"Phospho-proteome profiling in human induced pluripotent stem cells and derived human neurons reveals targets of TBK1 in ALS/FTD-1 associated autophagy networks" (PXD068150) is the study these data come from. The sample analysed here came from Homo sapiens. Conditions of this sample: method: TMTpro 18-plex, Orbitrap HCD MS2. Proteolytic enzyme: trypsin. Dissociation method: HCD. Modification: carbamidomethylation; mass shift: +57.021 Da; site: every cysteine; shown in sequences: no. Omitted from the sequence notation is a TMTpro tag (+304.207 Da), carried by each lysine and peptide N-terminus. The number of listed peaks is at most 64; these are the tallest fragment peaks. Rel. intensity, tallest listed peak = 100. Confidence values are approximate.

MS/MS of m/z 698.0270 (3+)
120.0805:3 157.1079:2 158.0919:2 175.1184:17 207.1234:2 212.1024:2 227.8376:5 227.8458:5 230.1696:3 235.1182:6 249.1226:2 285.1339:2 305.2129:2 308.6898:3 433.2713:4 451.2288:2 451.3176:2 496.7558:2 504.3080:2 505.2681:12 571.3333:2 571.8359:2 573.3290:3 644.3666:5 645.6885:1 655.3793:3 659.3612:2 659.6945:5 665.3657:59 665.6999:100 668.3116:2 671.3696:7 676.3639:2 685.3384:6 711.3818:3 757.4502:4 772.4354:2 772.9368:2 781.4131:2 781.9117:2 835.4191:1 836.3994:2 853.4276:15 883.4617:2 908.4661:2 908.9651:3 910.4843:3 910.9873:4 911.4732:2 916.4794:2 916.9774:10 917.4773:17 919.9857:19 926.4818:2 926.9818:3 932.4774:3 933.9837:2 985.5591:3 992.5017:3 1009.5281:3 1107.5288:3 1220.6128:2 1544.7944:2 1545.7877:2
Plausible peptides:
- QAS(+79.97)ALIDRPAPHFER [secure]
Elemental formula: C83[13C]7H144N25[15N]2O28P
Theoretical neutral mass: 2091.0587 Da
Matched intensity: 73%
Bonds covered: 8 of 14
From protein: Protein 4.1 (EPB41, P11171)
Taxon: Homo sapiens
Neutral mass: 2091.059 Da
Order not fixed by the main ion series: A4-D7, P9-A10, P11-H12, F13-E14
Identified fragments:
120.0805 3 Imm-F
157.1079 2 y1-H2O
158.0919 2 y1-NH3
175.1184 17 y1
207.1234 2 int. PH-CO
212.1024 2 n/a
227.8376 5 n/a
227.8458 5 n/a
230.1696 3 n/a
235.1182 6 int. PH
249.1226 2 n/a
285.1339 2 int. HF
305.2129 2 whole tag
308.6898 3 n/a
433.2713 4 b1
451.2288 2 y3
451.3176 2 n/a
496.7558 2 y8-NH3++
504.3080 2 b2
505.2681 12 y8++
571.3333 2 b8-H3PO4++
571.8359 2 b8-H3PO4++ iso1
573.3290 3 b3-H3PO4
644.3666 5 b4-H3PO4
645.6885 1 n/a
655.3793 3 b10-H3PO4++
659.3612 2 n/a
659.6945 5 n/a
665.3657 59 p-H3PO4+++
665.6999 100 p-H3PO4+++ iso1
668.3116 2 y5-NH3
671.3696 7 n/a
676.3639 2 n/a
685.3384 6 y5
711.3818 3 y12++
757.4502 4 b5-H3PO4
772.4354 2 b12-H3PO4++
772.9368 2 b12-H3PO4++ iso1
781.4131 2 y14-H3PO4++
781.9117 2 y14-H3PO4++ iso1
835.4191 1 y7-H2O
836.3994 2 y7-NH3
853.4276 15 y7
883.4617 2 n/a
908.4661 2 n/a
908.9651 3 n/a
910.4843 3 b14-H3PO4++
910.9873 4 b14-H3PO4++ iso1
911.4732 2 n/a
916.4794 2 n/a
916.9774 10 n/a
917.4773 17 n/a
919.9857 19 n/a
926.4818 2 n/a
926.9818 3 n/a
932.4774 3 n/a
933.9837 2 n/a
985.5591 3 b7-H3PO4
992.5017 3 y8-NH3
1009.5281 3 y8
1107.5288 3 y9-NH3
1220.6128 2 y10-NH3
1544.7944 2 n/a
1545.7877 2 n/a